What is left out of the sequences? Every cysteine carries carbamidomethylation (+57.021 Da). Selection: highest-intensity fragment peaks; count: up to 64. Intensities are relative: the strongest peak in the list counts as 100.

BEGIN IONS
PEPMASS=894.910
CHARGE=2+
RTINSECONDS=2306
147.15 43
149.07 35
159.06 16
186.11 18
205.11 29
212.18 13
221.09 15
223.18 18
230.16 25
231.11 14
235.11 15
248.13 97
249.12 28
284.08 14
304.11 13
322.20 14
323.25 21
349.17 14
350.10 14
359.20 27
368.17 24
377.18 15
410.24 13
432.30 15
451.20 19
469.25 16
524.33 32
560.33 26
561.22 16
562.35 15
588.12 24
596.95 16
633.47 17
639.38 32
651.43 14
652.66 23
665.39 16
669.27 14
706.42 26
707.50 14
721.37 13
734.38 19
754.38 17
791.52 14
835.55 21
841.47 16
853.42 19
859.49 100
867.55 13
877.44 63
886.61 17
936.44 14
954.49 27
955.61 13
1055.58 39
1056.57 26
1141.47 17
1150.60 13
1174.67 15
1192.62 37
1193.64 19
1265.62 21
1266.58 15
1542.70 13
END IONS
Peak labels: 147.15 -> y1; 248.13 -> y2; 377.18 -> y3; 524.33 -> y4; 639.38 -> y5; 754.38 -> y6; 853.42 -> y7; 954.49 -> y8; 1055.58 -> y9; 1192.62 -> y10; 596.95 -> y10^2; 205.11 -> b2; 368.17 -> b3; 469.25 -> b4; 734.38 -> b6; 936.44 -> b8; 1150.60 -> b10; 1265.62 -> b11; 633.47 -> b11^2; 230.16 -> y2-H2O; 359.20 -> y3-H2O; 350.10 -> b3-H2O; 451.20 -> b4-H2O; 706.42 -> a6; 955.61 -> y8 isotope; 1056.57 -> y9 isotope; 1193.64 -> y10 isotope; 1266.58 -> b11 isotope
First choice: FGYTQHTTVDDFETK (confidence 99%)
Modifications: none
Elemental formula: C80H113N19O28
Calculated monoisotopic mass: 1787.8002 Da
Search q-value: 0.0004
From protein: Uncharacterized protein (Tb08.5H5.480, Q57UJ2)
Species: Trypanosoma brucei
Precursor neutral mass: 1787.805 Da
Residues whose order the peaks leave open: F1-G2

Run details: The sample was prepared from Trypanosoma brucei. Experimental condition: strain: procyclic form 29-13; material: mitochondrial extract; extract: streptavidin pulldown of biotinylated proteins; genotype: RESC8-TurboID, RESC14 RNAi. The digest was prepared with trypsin. Instrument = Orbitrap Fusion Lumos; fragmentation = HCD. Low-resolution MS/MS; allow 0.5 m/z on fragment masses.